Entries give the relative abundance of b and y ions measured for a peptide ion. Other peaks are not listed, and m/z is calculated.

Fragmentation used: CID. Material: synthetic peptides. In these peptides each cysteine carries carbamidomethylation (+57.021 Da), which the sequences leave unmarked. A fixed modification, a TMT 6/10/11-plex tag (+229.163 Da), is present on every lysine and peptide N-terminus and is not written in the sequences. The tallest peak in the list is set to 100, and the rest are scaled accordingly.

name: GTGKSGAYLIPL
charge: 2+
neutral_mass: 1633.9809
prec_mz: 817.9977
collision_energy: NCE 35
mz: [590.840, 647.382, 703.924, 1293.757, 1406.841]
rel: [6, 37, 100, 1, 5]
ann: ["b8^2", "b9^2", "b10^2", "b9", "b10"]

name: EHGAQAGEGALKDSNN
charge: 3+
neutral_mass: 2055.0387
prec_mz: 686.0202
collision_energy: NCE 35
mz: [247.104, 248.639, 312.669, 334.136, 359.213, 376.698, 412.217, 440.727, 449.163, 460.256, 495.775, 496.272, 505.249, 524.285, 533.759, 553.293, 569.278, 588.807, 617.317, 624.330, 625.820, 652.836, 716.865, 752.389, 780.894, 804.449, 806.421, 823.426, 861.962, 880.447, 905.478, 919.505, 962.500, 990.542, 1009.490, 1047.563, 1066.511, 1137.549, 1176.606, 1233.627]
rel: [4, 3, 2, 2, 1, 26, 23, 18, 13, 6, 3, 12, 65, 11, 48, 3, 100, 8, 5, 14, 68, 15, 2, 8, 2, 90, 47, 5, 32, 4, 26, 22, 4, 6, 7, 15, 2, 4, 2, 3]
ann: ["y2", "b2^2", "b4^2", "y3", "b1", "b5^2", "b6^2", "b7^2", "y4", "y6^2", "y7^2", "b2", "b8^2", "y8^2", "b9^2", "b3", "b10^2", "y9^2", "y10^2", "b4", "b11^2", "y11^2", "y12^2", "b5", "y14^2", "b12^2", "y5", "b6", "b13^2", "b7", "b14^2", "y6", "b15^2", "y7", "b8", "y8", "b9", "b10", "y9", "y10"]

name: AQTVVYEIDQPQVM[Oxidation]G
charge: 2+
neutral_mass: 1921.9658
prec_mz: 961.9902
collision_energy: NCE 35
mz: [322.143, 530.314, 547.254, 629.382, 675.313, 728.450, 790.340, 891.514, 903.424, 1020.556, 1032.467, 1133.640, 1195.530, 1248.667, 1294.598, 1376.726, 1601.837, 1700.906]
rel: [3, 3, 69, 7, 5, 16, 11, 10, 10, 15, 6, 27, 8, 10, 4, 100, 3, 4]
ann: ["y3", "b3", "y5", "b4", "y6", "b5", "y7", "b6", "y8", "b7", "y9", "b8", "y10", "b9", "y11", "b10", "b12", "b13"]

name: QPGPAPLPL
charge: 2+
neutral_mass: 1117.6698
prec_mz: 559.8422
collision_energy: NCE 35
mz: [229.155, 358.229, 439.292, 510.329, 512.303, 607.381, 680.393, 761.456, 890.530]
rel: [57, 39, 32, 14, 2, 1, 39, 40, 100]
ann: ["y2", "b1", "y4", "y5", "b3", "y6", "b5", "y8", "b7"]